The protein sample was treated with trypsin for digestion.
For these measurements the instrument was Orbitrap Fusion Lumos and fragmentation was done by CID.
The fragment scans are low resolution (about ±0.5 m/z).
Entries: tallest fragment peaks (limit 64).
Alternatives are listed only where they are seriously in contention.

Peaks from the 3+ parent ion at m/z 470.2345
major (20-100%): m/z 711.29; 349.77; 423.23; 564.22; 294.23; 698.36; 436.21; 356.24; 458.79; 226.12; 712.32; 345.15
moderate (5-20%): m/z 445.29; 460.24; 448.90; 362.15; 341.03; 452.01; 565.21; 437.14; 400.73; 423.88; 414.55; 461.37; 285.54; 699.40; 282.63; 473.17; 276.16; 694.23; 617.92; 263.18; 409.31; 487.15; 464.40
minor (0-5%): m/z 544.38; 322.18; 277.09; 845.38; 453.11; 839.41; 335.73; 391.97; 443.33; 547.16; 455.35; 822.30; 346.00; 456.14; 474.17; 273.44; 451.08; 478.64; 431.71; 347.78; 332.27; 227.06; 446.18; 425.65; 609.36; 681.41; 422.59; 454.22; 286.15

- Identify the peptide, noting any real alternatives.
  {"(tmt)-DQPQFQNM(ox)R": 0.99}

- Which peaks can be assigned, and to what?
  282.63 y_4++ | 322.18 y_2+ | 345.15 b_1+ | 349.77 b_4++ | 356.24 y_5++ | 423.23 b_5++ | 436.21 y_3+ | 437.14 y_3+ M+1 | 445.29 a_2+ | 473.17 b_2+ | 544.38 b_7++ | 564.22 y_4+ | 565.21 y_4+ M+1 | 698.36 b_4+ | 699.40 b_4+ M+1 | 711.29 y_5+ | 712.32 y_5+ M+1 | 839.41 y_6+ | 845.38 b_5+

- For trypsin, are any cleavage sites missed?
  No site was missed.

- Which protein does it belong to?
  UV excision repair protein RAD23 homolog A (RAD23A, P54725), residues 237 to 245.

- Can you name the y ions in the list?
  y2, y3, y4, y5 and y6.